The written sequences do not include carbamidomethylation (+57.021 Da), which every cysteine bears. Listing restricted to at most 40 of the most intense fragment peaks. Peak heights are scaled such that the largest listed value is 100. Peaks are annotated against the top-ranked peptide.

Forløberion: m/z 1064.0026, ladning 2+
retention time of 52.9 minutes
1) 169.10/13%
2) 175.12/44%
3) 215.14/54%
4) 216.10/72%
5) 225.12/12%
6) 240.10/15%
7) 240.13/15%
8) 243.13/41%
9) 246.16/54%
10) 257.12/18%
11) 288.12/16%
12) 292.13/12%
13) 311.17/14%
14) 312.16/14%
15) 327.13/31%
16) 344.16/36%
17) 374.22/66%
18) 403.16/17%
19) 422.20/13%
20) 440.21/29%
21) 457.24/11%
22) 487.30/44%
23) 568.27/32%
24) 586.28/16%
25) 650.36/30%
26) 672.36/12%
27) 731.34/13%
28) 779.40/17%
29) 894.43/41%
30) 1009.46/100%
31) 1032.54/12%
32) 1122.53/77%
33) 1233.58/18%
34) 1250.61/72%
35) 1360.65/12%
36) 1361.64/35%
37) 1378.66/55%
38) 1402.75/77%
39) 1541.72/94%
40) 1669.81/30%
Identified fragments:
mz,ion
175.12,y1
215.14,a2
216.10,internal-SQ
225.12,b2-H2O
243.13,b2
246.16,y2
257.12,internal-QQ
292.13,internal-QY
312.16,b3-H2O
344.16,internal-SQQ
374.22,y3
440.21,b4-H2O
457.24,internal-LSQQ
487.30,y4
568.27,b5-H2O
586.28,b5
650.36,y5
731.34,b6-H2O
779.40,y6
894.43,y7
1009.46,y8
1122.53,y9
1233.58,b10
1250.61,y10
1360.65,y11-H2O
1361.64,y11-NH3
1378.66,y11
1541.72,y12
Assignment: ELSQQYQQLDDEYLQAR
Conf.: 0.99
Precursor error: -0.5 ppm; Bond coverage: 13 of 16; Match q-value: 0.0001; Protein match: PEP-dependent dihydroxyacetone kinase, phosphoryl donor subunit DhaM (dhaM, P37349); Position in protein: 352-368; Organism: Escherichia coli; Residues whose order the peaks leave open: E1-L2, S3-Q5

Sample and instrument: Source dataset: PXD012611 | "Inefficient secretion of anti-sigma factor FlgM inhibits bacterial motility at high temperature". Source organism: Escherichia coli. Sample conditions: run type: fraction series; material: cells; pool: peptides of all growth temperatures (37°C and 42°C); extract: high pH reversed-phase peptide fraction. The protease here was trypsin. The mass spectrometer used for acquisition was Q Exactive.